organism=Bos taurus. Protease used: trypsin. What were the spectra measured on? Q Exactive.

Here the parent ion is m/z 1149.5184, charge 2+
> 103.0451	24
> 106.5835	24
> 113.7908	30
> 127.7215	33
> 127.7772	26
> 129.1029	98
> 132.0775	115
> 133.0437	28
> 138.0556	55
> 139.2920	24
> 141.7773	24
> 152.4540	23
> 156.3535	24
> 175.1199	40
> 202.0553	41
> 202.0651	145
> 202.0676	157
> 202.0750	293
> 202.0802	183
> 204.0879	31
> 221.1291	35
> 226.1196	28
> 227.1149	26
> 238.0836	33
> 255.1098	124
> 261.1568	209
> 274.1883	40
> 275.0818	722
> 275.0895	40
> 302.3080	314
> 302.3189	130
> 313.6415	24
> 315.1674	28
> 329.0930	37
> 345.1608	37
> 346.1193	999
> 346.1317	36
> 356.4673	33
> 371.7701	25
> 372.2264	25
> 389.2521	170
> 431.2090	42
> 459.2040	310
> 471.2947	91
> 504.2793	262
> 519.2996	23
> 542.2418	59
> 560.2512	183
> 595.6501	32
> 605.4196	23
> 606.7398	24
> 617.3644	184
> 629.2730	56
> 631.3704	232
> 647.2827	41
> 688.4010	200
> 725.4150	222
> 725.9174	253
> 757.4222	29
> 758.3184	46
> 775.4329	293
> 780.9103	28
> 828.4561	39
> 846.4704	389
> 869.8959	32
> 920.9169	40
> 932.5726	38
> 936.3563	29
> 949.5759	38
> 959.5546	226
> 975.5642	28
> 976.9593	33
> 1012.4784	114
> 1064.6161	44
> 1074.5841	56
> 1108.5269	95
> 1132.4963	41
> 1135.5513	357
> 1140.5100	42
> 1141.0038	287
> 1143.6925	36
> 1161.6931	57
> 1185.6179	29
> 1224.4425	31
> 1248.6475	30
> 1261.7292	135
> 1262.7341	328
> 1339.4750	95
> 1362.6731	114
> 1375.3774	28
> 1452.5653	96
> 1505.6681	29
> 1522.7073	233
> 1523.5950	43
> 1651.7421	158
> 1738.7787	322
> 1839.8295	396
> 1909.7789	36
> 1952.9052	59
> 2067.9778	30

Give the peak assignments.
b3 346.12, b2 275.08, y16 1839.83, y8 846.47, y15 1738.78, b4 459.20, y7 775.43, precursor-17^2 1141.00, y4 504.28, y13 1522.71, y9 959.55, y2 261.16, y6 688.40, y5 617.36, b5 560.25, y3 389.25, y14 1651.74, y18^2 1012.48, y12 1362.67, y1-18 129.10, b12 1452.57, b11 1339.48, y17 1952.91, b5-18 542.24, b6-18 629.27, y10 1074.58, b7-18 758.32, b13 1523.60, precursor-18^2 1140.51, a4 431.21, b6 647.28, y8-18 828.46, int C[Carbamidomethyl]AL 345.16, b3-17 329.09, b17 1909.78, y17^2 976.96, y15^2 869.90, b10 1224.44, y11-17 1185.62, b8 936.36, y13-17 1505.67, y7-18 757.42, imm C(cam) 133.04, y3-17 372.23

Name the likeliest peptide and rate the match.
NC[Carbamidomethyl]ALTSEC[Carbamidomethyl]C[Carbamidomethyl]QDIASALDKNK 99%

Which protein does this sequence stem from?
NLR family pyrin domain containing 8 (NLRP8, E1BL33), residues 908 to 927.

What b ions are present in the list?
b2, b3, b4, b5, b6, b8, b10, b11, b12, b13 and b17.